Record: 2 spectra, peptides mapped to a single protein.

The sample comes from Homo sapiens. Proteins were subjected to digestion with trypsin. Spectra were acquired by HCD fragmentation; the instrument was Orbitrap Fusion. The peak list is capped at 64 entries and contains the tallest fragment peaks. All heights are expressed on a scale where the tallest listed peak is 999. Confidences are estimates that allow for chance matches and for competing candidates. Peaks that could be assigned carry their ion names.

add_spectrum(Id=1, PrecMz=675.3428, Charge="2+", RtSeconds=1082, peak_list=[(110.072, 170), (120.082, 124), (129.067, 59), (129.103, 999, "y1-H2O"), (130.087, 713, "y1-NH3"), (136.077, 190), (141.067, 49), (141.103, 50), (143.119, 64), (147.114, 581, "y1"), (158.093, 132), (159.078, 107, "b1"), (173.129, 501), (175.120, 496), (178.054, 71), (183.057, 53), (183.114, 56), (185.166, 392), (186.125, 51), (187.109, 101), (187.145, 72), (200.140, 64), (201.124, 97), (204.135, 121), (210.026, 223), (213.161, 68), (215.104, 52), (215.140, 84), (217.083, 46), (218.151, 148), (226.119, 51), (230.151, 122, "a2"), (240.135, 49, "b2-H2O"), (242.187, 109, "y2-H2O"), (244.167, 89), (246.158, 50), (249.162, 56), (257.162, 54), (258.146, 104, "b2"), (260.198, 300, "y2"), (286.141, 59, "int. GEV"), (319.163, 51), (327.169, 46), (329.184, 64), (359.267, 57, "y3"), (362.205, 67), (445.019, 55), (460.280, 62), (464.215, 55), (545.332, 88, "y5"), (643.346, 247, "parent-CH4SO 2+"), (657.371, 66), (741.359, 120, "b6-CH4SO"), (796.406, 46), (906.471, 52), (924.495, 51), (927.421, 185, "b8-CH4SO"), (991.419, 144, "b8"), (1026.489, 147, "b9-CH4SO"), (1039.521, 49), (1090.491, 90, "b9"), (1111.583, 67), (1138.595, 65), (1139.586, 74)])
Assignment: [Carbamidomethyl]-TVEM[Oxidation]RDGEVIK (confidence 0.85)

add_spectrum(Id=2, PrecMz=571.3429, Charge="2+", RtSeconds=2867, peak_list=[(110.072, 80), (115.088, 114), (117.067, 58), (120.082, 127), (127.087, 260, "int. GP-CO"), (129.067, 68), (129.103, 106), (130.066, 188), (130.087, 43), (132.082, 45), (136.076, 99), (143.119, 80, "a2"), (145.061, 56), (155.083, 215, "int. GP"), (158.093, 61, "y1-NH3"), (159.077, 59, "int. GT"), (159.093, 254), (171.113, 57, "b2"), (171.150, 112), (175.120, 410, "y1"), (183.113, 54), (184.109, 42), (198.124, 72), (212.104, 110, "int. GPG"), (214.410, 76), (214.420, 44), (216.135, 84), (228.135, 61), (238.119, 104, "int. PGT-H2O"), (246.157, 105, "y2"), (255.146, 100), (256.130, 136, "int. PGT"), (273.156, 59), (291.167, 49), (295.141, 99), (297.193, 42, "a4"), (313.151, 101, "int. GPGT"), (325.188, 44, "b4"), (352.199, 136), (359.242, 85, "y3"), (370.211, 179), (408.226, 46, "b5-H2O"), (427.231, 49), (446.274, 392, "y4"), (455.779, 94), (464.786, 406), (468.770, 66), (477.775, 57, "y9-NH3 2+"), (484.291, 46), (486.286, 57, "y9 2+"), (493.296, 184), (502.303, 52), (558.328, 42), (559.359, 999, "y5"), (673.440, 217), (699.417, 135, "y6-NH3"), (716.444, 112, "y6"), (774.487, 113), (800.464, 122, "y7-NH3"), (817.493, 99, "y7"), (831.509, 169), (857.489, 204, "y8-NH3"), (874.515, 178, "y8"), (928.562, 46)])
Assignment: LGPGTR[Deamidated]LSLAR (confidence 0.90)

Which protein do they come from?
Glial fibrillary acidic protein (GFAP, P14136).

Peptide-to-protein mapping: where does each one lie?
LGPGTRLSLAR (31-41), TVEMRDGEVIK (412-422).

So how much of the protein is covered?
5% coverage, from 22 of 432 residues.